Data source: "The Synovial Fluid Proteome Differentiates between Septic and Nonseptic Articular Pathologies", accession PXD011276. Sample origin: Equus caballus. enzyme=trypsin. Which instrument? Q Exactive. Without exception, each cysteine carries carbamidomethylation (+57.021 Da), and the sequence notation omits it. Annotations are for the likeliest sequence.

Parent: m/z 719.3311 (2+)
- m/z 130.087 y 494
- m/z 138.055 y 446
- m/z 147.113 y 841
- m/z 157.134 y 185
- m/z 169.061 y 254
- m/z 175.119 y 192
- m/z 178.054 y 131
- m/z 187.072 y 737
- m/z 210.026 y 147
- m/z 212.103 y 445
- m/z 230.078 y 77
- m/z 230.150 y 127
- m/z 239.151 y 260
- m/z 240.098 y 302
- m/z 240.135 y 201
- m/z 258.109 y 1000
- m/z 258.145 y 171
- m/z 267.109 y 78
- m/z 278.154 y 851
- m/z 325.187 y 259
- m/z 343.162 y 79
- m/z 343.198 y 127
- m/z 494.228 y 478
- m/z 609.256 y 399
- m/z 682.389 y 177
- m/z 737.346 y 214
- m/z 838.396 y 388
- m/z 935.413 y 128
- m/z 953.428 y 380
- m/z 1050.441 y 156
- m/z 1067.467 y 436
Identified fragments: 147.113: y1 | 278.154: y2 | 494.228: y4 | 609.256: y5 | 737.346: y6 | 838.396: y7 | 953.428: y8 | 1067.467: y9 | 187.072: b2 | 258.109: b3 | 130.087: y1-NH3 | 935.413: y8-H2O | 1050.441: y9-NH3 | 169.061: b2-H2O | 240.098: b3-H2O | 230.078: internal ND | 230.150: internal TK | 343.162: internal LND
Best match: EGALNDTKDSEMK
Probability correct: 99%
Lower-ranked matches: none
PTMs: none | Mass error: +1.6 ppm | Matched intensity: 72% | Bond coverage: 10 of 12 | Source protein: Clusterin (CLU, Q29482) | Observed mass: 1436.648 Da | Order not fixed by the main ion series: E1-G2, S10-E11